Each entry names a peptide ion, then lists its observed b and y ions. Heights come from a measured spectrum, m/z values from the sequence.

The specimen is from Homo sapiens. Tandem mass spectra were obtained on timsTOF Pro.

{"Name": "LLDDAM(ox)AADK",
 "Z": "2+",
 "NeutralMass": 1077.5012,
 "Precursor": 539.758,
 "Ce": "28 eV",
 "x": [404.21, 457.23, 551.25, 622.29, 675.30, 737.31, 852.34, 965.42],
 "int": [698, 586, 999, 844, 491, 758, 586, 181],
 "annotation": ["y(4)", "b(4)", "y(5)", "y(6)", "b(6)", "y(7)", "y(8)", "y(9)"]}

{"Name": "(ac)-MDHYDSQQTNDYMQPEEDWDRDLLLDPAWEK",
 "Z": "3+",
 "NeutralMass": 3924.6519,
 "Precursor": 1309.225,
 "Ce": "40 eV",
 "x": [426.14, 462.23, 533.27, 630.32, 971.52],
 "int": [693, 999, 713, 579, 619],
 "annotation": ["b(3)", "y(3)", "y(4)", "y(5)", "y(8)"]}

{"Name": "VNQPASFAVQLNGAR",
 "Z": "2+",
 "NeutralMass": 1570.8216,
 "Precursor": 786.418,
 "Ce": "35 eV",
 "x": [214.12, 303.18, 342.18, 417.22, 439.23, 510.27, 530.30, 597.30, 658.36, 744.37, 757.43, 815.40, 828.47, 914.47, 975.54, 1042.53, 1062.57, 1133.61, 1230.66, 1358.72],
 "int": [880, 531, 866, 471, 164, 276, 175, 471, 999, 206, 189, 241, 248, 304, 293, 304, 143, 168, 321, 199],
 "annotation": ["b(2)", "y(3)", "b(3)", "y(4)", "b(4)", "b(5)", "y(5)", "b(6)", "y(6)", "b(7)", "y(7)", "b(8)", "y(8)", "b(9)", "y(9)", "b(10)", "y(10)", "y(11)", "y(12)", "y(13)"]}

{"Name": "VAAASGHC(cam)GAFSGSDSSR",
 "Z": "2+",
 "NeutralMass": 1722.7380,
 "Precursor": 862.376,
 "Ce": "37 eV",
 "x": [349.18, 551.24, 608.26, 695.30, 754.33, 811.35, 842.36, 882.39, 970.42, 1130.45, 1375.57],
 "int": [780, 648, 543, 999, 245, 552, 876, 579, 237, 307, 710],
 "annotation": ["y(3)", "y(5)", "y(6)", "y(7)", "b(8)", "b(9)", "y(8)", "b(10)", "y(10)", "y(11)", "b(15)"]}

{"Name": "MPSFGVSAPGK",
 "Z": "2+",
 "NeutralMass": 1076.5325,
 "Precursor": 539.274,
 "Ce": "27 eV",
 "x": [204.13, 301.19, 316.13, 372.22, 459.26, 463.20, 558.32, 615.35, 619.29, 706.32, 762.41, 777.36, 849.45, 946.50],
 "int": [527, 786, 309, 481, 385, 301, 723, 999, 380, 184, 506, 318, 790, 167],
 "annotation": ["y(2)", "y(3)", "b(3)", "y(4)", "y(5)", "b(4)", "y(6)", "y(7)", "b(6)", "b(7)", "y(8)", "b(8)", "y(9)", "y(10)"]}

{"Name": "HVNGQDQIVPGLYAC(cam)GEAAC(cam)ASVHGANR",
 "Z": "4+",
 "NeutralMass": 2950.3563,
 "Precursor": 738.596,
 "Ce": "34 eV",
 "x": [277.64, 326.15, 327.18, 351.18, 390.18, 408.20, 417.22, 446.72, 496.25, 521.75, 536.26, 554.28, 650.30, 651.28, 653.35, 730.31, 740.38, 765.83, 779.34, 811.42, 847.36, 855.41, 892.43, 932.41, 971.45, 980.94, 991.50, 1042.48, 1299.59],
 "int": [821, 415, 392, 514, 518, 257, 504, 556, 817, 462, 360, 537, 285, 448, 257, 486, 607, 439, 639, 261, 397, 303, 999, 350, 313, 388, 430, 149, 89],
 "annotation": ["y(5)^2", "b(6)^2", "y(6)^2", "b(3)", "b(7)^2", "b(4)", "y(4)", "b(8)^2", "b(9)^2", "y(10)^2", "b(5)", "y(5)", "y(13)^2", "b(6)", "y(6)", "y(14)^2", "y(7)", "y(15)^2", "b(7)", "y(8)", "y(16)^2", "b(16)^2", "b(8)", "y(18)^2", "y(9)", "y(19)^2", "b(9)", "y(10)", "y(13)"]}

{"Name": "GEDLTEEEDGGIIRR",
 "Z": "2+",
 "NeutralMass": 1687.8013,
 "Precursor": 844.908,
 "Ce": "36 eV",
 "x": [302.10, 415.18, 516.23, 671.43, 786.46, 1018.38, 1044.54],
 "int": [999, 919, 573, 759, 533, 639, 280],
 "annotation": ["b(3)", "b(4)", "b(5)", "y(6)", "y(7)", "b(9)", "y(9)"]}